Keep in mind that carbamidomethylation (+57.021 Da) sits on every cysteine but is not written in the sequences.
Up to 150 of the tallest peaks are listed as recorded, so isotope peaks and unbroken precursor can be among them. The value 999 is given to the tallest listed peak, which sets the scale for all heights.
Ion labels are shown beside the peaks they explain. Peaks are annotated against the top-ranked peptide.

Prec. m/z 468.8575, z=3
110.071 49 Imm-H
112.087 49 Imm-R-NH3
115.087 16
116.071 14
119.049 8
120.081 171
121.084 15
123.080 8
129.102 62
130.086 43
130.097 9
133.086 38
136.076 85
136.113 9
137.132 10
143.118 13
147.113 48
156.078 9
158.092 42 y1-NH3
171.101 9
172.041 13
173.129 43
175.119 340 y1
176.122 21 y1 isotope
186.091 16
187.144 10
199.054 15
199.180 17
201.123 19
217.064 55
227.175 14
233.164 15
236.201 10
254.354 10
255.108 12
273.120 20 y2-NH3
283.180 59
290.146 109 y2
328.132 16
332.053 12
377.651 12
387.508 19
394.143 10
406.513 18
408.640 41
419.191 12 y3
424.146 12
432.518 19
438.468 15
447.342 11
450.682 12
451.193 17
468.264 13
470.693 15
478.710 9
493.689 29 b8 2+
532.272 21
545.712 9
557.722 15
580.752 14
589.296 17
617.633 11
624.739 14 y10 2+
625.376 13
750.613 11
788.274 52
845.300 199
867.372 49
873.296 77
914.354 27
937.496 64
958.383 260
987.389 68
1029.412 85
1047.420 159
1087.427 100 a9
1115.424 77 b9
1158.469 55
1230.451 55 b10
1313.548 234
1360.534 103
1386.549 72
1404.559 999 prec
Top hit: RMHDGMEEEDR [fairly confident, 85%]
Calculated mass: 1403.5558 Da
Precursor mass error: -3.6 ppm
Share of listed intensity explained: 41%
Bond coverage: 4 of 10
Precursor neutral mass: 1403.551 Da

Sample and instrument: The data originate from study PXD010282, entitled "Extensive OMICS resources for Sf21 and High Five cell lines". The study's record names Spodoptera frugiperda and Trichoplusia ni. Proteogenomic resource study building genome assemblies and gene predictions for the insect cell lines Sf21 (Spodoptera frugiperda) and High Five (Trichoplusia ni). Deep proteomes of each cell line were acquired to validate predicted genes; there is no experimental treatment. Proteins were subjected to digestion with trypsin. These are deconvoluted peaks, so an ion of higher charge, the precursor included, can appear at its 1+ m/z.